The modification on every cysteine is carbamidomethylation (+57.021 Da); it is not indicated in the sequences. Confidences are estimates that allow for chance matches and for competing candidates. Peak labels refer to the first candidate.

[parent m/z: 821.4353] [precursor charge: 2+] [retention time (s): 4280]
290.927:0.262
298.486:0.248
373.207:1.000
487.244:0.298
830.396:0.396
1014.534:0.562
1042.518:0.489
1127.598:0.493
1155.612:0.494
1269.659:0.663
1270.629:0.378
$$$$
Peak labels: 373.207 y3 | 487.244 y4 | 830.396 b7 | 1042.518 b9 | 1155.612 b10 | 1269.659 b11 | 1014.534 a9
Possible sequences:
1) DREGIMQLVINPEK [0.90]
Formula: C70H120N20O23S; Calculated monoisotopic mass: 1640.8556 Da; Error: +0.3 ppm; Bonds covered: 4 of 13; Source protein: Aspartate--tRNA ligase (aspS, Q04I59); Species: Streptococcus pneumoniae; Neutral mass: 1640.856 Da; Residues whose order the peaks leave open: D1-Q7, L8-V9, P12-K14

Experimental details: The study covers Streptococcus pneumoniae TIGR4 and Streptococcus pneumoniae D39. Experimental condition: strain: D39; genotype: wild type; material: cell lysate; extract: size-exclusion fractions 4-5, >10 kDa, SDS-PAGE band. The proteins had been digested by trypsin. Analysis was carried out on Q Exactive HF.